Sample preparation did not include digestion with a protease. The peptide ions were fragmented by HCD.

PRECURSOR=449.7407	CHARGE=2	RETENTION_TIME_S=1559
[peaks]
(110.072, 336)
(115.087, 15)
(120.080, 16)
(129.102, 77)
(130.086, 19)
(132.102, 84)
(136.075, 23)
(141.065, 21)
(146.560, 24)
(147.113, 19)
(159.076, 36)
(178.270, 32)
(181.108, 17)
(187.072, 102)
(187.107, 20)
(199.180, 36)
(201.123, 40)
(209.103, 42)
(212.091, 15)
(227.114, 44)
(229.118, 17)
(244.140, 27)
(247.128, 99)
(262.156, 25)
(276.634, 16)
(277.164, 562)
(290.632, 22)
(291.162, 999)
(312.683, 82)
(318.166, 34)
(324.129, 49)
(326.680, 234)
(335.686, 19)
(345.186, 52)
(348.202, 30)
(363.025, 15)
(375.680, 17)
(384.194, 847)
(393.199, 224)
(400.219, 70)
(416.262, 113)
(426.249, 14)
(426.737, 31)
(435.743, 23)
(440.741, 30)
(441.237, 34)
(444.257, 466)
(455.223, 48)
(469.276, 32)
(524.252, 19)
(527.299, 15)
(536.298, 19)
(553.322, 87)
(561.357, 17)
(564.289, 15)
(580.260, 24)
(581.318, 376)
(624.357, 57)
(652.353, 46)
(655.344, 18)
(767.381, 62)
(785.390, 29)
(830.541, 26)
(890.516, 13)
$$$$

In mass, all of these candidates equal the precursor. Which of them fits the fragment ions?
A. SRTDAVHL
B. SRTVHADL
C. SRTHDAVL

Option: B; peptide: SRTVHADL.

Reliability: 99%
Annotation: y1 = 132.102 | y2 = 247.128 | y3 = 318.166 | y4 = 455.223 | y6 = 655.344 | b2 = 244.140 | b3 = 345.186 | b4 = 444.257 | b5 = 581.318 | b5++ = 291.162 | b6 = 652.353 | b6++ = 326.680 | b7 = 767.381 | b7++ = 384.194 | y2-H2O = 229.118 | b2-NH3 = 227.114 | b4-H2O = 426.249 | b5-NH3 = 564.289 | b7-NH3++ = 375.680 | a4 = 416.262 | a5 = 553.322 | a6 = 624.357 | p-H2O++ = 440.741 | AD-CO internal = 159.076 | HA-CO internal = 181.108 | AD internal = 187.072 | TV internal = 201.123 | HA internal = 209.103 | HAD internal = 324.129 | imm. H = 110.072